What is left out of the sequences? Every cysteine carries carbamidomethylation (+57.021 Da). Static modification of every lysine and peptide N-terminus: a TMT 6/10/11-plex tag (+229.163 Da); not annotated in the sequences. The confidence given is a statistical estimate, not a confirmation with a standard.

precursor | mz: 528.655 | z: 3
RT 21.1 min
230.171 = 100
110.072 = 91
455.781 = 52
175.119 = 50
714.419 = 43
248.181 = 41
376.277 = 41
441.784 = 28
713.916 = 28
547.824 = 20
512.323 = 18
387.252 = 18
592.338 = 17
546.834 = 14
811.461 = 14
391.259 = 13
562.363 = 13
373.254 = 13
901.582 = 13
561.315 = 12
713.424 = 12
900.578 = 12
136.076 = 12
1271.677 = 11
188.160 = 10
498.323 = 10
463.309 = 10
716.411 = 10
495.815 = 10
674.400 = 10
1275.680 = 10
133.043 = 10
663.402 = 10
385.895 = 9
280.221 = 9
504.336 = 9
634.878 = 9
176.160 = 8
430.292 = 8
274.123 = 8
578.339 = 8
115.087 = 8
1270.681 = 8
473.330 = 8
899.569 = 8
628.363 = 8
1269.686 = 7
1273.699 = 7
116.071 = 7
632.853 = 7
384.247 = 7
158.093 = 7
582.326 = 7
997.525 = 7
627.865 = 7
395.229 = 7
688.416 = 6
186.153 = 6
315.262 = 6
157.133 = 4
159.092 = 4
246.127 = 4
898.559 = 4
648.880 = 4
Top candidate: KGEHICLIR (almost certain, 99%)
Modifications: only the fixed ones
Backbone bonds with an ion: 7 of 8
From protein: Vinexin (SORBS3, O60504)
Taxon: Homo sapiens
Neutral mass: 1582.943 Da
Fragment ions:
230.171 = 100 (whole tag)
110.072 = 91 (imm H)
455.781 = 52 (b4++)
175.119 = 50 (y1)
714.419 = 43 (?)
248.181 = 41 (?)
376.277 = 41 (?)
441.784 = 28 (?)
713.916 = 28 (?)
547.824 = 20 (?)
512.323 = 18 (b5++)
387.252 = 18 (b3++)
592.338 = 17 (b6++)
546.834 = 14 (?)
811.461 = 14 (y6)
391.259 = 13 (?)
562.363 = 13 (?)
373.254 = 13 (?)
901.582 = 13 (?)
561.315 = 12 (y4)
713.424 = 12 (?)
900.578 = 12 (?)
136.076 = 12 (?)
1271.677 = 11 (?)
188.160 = 10 (?)
498.323 = 10 (?)
463.309 = 10 (?)
716.411 = 10 (?)
495.815 = 10 (?)
674.400 = 10 (y5)
1275.680 = 10 (?)
133.043 = 10 (imm C(cam))
663.402 = 10 (?)
385.895 = 9 (?)
280.221 = 9 (?)
504.336 = 9 (?)
634.878 = 9 (?)
176.160 = 8 (?)
430.292 = 8 (?)
274.123 = 8 (?)
578.339 = 8 (?)
115.087 = 8 (?)
1270.681 = 8 (?)
473.330 = 8 (?)
899.569 = 8 (?)
628.363 = 8 (?)
1269.686 = 7 (?)
1273.699 = 7 (?)
116.071 = 7 (?)
632.853 = 7 (?)
384.247 = 7 (?)
158.093 = 7 (y1-NH3)
582.326 = 7 (?)
997.525 = 7 (y8)
627.865 = 7 (?)
395.229 = 7 (?)
688.416 = 6 (?)
186.153 = 6 (?)
315.262 = 6 (?)
157.133 = 4 (?)
159.092 = 4 (?)
246.127 = 4 (?)
898.559 = 4 (?)
648.880 = 4 (b7++)

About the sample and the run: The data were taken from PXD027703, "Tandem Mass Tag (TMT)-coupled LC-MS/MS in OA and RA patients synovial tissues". Species of origin: Homo sapiens. Recorded for this sample: run type: fraction series; material: synovial tissue; mixed groups: rheumatoid arthritis pools and osteoarthritis pools; extract: high pH reversed-phase peptide fraction. Protease for the digest: trypsin. How were the spectra acquired? On Q Exactive, using HCD.